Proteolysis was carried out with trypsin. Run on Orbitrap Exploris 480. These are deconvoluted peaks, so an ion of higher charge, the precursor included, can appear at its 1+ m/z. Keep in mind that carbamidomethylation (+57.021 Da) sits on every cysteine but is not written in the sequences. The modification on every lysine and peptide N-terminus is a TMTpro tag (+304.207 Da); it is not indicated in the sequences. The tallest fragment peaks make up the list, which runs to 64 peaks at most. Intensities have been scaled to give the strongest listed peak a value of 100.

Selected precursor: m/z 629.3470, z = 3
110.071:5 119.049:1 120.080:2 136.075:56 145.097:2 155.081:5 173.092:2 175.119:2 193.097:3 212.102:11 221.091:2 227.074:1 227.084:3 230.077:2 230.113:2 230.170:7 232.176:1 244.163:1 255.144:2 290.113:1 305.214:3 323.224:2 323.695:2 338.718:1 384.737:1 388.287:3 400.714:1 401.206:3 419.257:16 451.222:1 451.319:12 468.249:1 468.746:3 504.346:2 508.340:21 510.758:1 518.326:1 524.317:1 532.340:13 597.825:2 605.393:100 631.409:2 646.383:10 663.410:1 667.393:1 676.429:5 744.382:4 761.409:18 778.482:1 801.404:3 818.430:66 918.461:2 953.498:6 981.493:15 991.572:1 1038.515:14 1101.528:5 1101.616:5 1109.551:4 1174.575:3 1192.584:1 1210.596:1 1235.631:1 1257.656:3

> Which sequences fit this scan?
- NINDGYGATAPGK, 99%

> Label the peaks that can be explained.
| m/z | ion |
|---|---|
| 136.075 | immonium Y |
| 145.097 | internal-AT-28 |
| 155.081 | internal-PG |
| 173.092 | internal-AT |
| 193.097 | internal-GY-28 |
| 212.102 | internal-GAT-18 |
| 221.091 | internal-GY |
| 230.077 | internal-ND |
| 230.113 | internal-GAT |
| 305.214 | whole tag |
| 338.718 | y4^2 |
| 419.257 | b1 |
| 451.319 | y1 |
| 504.346 | a2 |
| 508.340 | y2 |
| 532.340 | b2 |
| 605.393 | y3 |
| 646.383 | b3 |
| 676.429 | y4 |
| 744.382 | b4-17 |
| 761.409 | b4 |
| 801.404 | b5-17 |
| 818.430 | b5 |
| 953.498 | a6 |
| 981.493 | b6 |
| 1038.515 | b7 |
| 1109.551 | b8 |
| 1192.584 | b9-18 |
| 1210.596 | b9 |